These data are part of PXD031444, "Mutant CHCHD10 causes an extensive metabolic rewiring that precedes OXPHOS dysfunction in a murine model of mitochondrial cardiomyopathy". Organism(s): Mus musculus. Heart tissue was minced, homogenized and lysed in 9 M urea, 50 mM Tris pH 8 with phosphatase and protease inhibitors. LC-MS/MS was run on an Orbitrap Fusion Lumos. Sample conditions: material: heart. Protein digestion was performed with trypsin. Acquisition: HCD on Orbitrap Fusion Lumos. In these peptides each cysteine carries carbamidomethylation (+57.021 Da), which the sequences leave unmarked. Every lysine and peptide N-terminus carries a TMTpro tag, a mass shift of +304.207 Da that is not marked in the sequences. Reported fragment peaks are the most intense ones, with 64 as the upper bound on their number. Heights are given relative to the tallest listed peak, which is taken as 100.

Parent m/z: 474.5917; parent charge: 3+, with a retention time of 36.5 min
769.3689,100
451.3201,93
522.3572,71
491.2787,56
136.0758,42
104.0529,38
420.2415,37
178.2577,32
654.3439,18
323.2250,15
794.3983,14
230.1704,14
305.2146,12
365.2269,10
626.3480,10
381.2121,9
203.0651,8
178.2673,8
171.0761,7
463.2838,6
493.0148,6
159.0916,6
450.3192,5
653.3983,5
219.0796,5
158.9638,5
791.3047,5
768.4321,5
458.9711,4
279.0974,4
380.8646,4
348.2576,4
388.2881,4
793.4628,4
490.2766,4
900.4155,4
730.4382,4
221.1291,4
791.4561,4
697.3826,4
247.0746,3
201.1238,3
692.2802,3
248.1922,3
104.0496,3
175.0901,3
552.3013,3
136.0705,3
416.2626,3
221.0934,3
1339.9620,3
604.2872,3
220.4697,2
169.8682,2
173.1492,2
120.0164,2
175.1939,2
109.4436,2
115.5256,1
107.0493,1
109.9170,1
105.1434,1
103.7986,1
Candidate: DAYDMAK [confident, 99%]
Modified residues: only the fixed ones
Explained intensity: 68%
Bond coverage: 6 of 6
Protein: [Pyruvate dehydrogenase (acetyl-transferring)] kinase isozyme 2, mitochondrial (Pdk2, Q9JK42)
Species: Mus musculus
Neutral mass: 1420.753 Da
Fragment annotation: 451.3201 [y1] | 522.3572 [y2] | 653.3983 [y3] | 768.4321 [y4] | 420.2415 [b1] | 491.2787 [b2] | 654.3439 [b3] | 769.3689 [b4] | 900.4155 [b5] | 463.2838 [a2] | 626.3480 [a3] | 219.0796 [internal-DM-CO] | 247.0746 [internal-DM] | 279.0974 [internal-YD] | 104.0529 [imm(M)] | 136.0758 [imm(Y)] | 305.2146 [cleaved tag]